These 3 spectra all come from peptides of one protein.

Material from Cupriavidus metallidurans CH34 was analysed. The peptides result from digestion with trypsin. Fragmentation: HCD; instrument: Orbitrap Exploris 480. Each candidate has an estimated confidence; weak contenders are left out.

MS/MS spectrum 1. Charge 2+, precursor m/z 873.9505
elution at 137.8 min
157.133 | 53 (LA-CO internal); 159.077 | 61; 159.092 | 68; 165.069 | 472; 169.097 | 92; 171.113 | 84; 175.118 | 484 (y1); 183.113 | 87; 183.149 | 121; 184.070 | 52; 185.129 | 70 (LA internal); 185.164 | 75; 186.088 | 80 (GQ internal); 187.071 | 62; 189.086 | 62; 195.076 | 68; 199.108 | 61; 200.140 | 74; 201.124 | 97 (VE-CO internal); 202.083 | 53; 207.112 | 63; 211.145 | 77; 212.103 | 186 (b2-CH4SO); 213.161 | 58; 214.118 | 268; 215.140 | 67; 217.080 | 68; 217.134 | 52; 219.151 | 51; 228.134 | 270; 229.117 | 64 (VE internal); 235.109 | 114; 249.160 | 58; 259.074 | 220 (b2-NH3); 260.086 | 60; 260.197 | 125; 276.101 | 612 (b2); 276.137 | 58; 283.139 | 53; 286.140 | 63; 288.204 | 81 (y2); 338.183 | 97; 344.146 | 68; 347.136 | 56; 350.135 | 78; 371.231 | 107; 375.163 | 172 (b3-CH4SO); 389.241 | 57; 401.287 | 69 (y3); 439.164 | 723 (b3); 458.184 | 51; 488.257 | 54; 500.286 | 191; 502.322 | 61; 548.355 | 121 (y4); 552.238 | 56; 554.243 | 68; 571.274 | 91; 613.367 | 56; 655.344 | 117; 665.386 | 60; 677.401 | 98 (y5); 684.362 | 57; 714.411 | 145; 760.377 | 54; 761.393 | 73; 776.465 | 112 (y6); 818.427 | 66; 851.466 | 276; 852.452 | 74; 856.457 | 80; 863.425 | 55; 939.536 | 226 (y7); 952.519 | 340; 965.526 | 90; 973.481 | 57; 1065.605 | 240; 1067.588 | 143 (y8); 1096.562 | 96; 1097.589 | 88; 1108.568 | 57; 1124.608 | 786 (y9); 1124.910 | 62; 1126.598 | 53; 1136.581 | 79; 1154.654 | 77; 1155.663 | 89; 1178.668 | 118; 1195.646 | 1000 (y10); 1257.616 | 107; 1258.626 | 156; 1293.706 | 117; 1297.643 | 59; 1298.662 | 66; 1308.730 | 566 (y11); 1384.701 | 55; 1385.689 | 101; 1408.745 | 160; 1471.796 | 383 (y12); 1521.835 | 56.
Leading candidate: M(ox)QYLAGQYVEFLLR (99%)

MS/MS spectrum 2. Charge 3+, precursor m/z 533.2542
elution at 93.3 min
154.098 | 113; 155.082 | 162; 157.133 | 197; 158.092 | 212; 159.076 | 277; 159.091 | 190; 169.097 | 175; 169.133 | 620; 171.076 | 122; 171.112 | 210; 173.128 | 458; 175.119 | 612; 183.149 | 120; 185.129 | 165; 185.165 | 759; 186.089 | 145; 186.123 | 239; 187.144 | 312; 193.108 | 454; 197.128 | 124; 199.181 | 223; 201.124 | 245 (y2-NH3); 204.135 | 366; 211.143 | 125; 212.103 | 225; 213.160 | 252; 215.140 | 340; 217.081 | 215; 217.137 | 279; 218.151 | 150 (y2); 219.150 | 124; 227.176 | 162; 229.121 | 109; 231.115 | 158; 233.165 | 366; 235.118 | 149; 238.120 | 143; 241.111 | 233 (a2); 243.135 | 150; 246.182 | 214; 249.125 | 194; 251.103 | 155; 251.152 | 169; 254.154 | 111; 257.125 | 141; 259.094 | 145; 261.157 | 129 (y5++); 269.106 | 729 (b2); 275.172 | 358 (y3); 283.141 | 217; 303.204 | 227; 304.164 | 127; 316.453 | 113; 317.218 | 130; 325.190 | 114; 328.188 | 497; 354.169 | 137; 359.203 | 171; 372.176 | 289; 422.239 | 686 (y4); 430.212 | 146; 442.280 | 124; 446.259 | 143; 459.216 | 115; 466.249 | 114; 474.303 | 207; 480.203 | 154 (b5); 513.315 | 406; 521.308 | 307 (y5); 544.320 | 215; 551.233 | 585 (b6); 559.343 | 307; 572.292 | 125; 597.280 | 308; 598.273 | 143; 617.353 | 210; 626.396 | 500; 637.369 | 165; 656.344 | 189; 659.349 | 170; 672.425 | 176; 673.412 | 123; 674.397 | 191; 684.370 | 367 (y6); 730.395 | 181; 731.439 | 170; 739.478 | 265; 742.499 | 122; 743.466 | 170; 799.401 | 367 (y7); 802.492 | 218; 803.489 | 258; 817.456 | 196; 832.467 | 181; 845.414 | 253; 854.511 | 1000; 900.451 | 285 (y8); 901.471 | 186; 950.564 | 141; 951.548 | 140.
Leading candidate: HMPGGAFTDYVFGAK (99%)
Another precursor seems to contribute: IVDIIAPIGR/2 at m/z 533.83, with y1 175.119, b2 213.160, b3 328.188, y4 442.280, y5 513.315, y6 626.396, y7 739.478, y8 854.511

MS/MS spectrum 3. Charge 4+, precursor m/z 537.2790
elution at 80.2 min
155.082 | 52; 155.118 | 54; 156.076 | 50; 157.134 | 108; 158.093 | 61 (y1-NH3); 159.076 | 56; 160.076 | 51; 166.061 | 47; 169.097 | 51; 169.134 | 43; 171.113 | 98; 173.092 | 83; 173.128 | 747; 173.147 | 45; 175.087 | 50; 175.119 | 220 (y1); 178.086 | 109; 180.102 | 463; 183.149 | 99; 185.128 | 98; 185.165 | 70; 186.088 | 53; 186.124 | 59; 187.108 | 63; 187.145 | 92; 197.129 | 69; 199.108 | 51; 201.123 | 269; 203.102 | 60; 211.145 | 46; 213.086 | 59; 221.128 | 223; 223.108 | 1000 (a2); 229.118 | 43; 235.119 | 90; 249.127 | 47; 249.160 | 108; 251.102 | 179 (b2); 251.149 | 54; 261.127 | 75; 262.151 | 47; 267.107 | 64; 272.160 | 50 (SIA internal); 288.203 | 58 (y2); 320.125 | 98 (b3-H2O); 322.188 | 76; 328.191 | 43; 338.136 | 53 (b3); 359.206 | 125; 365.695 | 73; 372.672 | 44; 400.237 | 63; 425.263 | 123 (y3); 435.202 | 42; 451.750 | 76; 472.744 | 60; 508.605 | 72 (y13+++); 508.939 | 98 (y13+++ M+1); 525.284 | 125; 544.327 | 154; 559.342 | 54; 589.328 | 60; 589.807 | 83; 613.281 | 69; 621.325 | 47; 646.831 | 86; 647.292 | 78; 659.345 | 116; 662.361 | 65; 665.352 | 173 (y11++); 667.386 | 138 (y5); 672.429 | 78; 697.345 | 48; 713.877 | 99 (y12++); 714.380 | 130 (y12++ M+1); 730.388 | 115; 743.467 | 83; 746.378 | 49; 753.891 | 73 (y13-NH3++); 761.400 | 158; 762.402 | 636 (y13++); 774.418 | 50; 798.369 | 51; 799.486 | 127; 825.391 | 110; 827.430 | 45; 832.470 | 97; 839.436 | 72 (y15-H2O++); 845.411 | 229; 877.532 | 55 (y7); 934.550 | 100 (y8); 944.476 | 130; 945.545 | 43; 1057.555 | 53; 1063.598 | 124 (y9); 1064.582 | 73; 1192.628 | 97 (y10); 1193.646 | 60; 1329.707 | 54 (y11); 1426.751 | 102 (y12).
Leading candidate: SYSIATPPHEEGPIELHIR (99%)

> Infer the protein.
Ferredoxin:Oxidoreductase FAD/NAD(P)-binding:Oxidoreductase FAD-binding region (Rmet_2861, Q1LJE2).

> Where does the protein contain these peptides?
MQYLAGQYVEFLLR (130-143), SYSIATPPHEEGPIELHIR (149-167), HMPGGAFTDYVFGAK (168-182).

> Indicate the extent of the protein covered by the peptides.
Of the 351 residues in the protein, the peptides cover 48, or 14%.